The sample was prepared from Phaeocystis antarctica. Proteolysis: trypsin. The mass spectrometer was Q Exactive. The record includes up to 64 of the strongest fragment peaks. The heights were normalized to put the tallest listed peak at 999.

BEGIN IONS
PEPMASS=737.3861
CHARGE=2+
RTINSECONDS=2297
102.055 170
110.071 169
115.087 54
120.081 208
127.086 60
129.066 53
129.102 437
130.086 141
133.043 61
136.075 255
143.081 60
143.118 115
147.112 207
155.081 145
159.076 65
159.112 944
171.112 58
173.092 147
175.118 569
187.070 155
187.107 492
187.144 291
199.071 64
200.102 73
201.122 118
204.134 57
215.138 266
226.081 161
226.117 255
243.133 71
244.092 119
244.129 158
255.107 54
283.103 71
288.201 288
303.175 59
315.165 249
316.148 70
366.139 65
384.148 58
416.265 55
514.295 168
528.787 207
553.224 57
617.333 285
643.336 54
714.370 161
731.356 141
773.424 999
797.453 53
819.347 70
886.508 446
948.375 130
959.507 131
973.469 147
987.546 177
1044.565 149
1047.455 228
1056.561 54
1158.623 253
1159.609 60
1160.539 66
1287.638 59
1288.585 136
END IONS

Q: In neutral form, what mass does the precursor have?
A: A neutral mass of 1472.758 Da follows from (m/z − 1.00728) × 2.

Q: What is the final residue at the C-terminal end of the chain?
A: Arginine, written R.

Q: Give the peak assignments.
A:
175.118: y_1 +R
303.175: y_2 +Q
416.265: y_3 +I
617.333: y_5 +NS
773.424: y_7 +GV
886.508: y_8 +I
987.546: y_9 +T
1044.565: y_10 +G
1158.623: y_11 +N
187.107: b_2 +SV
316.148: b_3 +E
159.112: a_2
315.165: int NSI
102.055: immonium E

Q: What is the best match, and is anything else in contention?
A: SVENGTIGVNSIQR
Confidence: 99%
Competing matches: n/a

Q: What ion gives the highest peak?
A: The ion y_7 gives the peak at m/z 773.424; it corresponds to the last 7 residues (GVNSIQR), charge 1+.